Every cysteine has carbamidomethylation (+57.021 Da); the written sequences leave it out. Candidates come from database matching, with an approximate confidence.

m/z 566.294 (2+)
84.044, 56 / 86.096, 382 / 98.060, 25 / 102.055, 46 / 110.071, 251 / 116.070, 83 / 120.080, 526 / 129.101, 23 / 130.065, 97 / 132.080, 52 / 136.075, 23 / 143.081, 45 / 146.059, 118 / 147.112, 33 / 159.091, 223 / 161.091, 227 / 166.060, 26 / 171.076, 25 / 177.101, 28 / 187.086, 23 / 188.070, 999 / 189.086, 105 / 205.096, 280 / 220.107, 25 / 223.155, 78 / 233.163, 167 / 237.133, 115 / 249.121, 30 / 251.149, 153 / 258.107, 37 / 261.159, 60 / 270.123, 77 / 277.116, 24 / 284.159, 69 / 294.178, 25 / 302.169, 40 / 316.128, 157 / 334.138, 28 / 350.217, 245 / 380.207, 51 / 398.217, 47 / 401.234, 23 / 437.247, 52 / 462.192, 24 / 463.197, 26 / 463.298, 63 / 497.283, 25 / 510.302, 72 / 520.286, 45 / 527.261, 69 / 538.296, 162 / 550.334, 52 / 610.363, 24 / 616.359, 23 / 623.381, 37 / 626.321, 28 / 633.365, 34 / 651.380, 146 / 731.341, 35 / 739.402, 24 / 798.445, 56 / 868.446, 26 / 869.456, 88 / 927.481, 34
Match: TSIVHLFEW (0.99)
PTMs: none
Formula: C55H78N12O14
Share of listed intensity explained: 67%
Termini: one end was not made by the enzyme
Order not shown by the fragments: T1-S2
Ions assigned: {"84.044": "imm. E-H2O", "86.096": "imm. L/I", "102.055": "imm. E", "110.071": "imm. H", "120.080": "imm. F", "159.091": "imm. W", "161.091": "a2", "171.076": "b2-H2O", "187.086": "y1-H2O", "189.086": "b2", "205.096": "y1", "223.155": "internal-HL-CO", "233.163": "internal-LF-CO", "237.133": "internal-VH", "249.121": "internal-FE-CO", "251.149": "internal-HL", "261.159": "internal-LF", "277.116": "internal-FE", "284.159": "b3-H2O", "302.169": "b3", "316.128": "y2-H2O", "334.138": "y2", "350.217": "internal-IVH", "398.217": "internal-HLF", "401.234": "b4", "437.247": "internal-SIVH", "463.197": "y3-H2O", "463.298": "internal-IVHL", "497.283": "internal-VHLF", "510.302": "a5", "520.286": "b5-H2O", "527.261": "internal-HLFE", "538.296": "b5", "623.381": "a6", "633.365": "b6-H2O", "651.380": "b6", "731.341": "y5", "798.445": "b7", "927.481": "b8"}

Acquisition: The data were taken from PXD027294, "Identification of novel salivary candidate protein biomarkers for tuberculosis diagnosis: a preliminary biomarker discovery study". Organism of origin: Homo sapiens. Sample conditions: material: saliva. The digesting enzyme was trypsin. Instrument used: Q Exactive. Fragmentation used: HCD.